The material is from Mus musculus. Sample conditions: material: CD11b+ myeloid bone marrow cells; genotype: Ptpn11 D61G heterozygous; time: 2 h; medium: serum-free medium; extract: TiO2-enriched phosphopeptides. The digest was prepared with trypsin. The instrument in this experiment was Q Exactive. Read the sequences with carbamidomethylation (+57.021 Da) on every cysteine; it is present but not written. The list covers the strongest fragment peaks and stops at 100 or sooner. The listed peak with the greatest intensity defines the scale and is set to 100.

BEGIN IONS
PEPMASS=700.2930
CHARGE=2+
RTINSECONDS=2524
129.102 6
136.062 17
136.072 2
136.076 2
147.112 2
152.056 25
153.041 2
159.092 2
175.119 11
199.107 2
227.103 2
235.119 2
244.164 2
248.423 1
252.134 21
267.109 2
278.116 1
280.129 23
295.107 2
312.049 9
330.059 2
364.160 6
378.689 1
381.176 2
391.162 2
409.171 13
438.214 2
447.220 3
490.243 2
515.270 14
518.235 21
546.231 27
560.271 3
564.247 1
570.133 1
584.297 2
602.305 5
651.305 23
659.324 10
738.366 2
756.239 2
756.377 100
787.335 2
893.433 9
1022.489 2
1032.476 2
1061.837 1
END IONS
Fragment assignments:
m/z 175.119: y1 +R
m/z 515.270: y4 +PGW
m/z 602.305: y5 +S
m/z 659.324: y6 +G
m/z 756.377: y7 +P
m/z 378.689: y7++
m/z 893.433: y8 +H
m/z 447.220: y8++
m/z 1022.489: y9 +E
m/z 560.271: y10++ +P
m/z 584.297: y5-H2O
m/z 738.366: y7-H2O
m/z 438.214: y8-H2O++
m/z 280.129: b3-H3PO4
m/z 409.171: b4-H3PO4
m/z 546.231: b5-H3PO4
m/z 787.335: b8-H3PO4
m/z 564.247: b11-H3PO4++
m/z 651.305: p-H3PO4++
m/z 199.107: internal-PE-CO
m/z 227.103: internal-PE
m/z 235.119: internal-HP
m/z 267.109: internal-EH
m/z 364.160: internal-PEH
m/z 518.235: internal-PEHPG
m/z 159.092: Imm-W
Candidate peptides:
* (ac)-AS(ph)PEHPGSPGWR	secure
Backbone bonds with an ion: 8 of 11
Taxon: Mus musculus
Observed mass: 1398.571 Da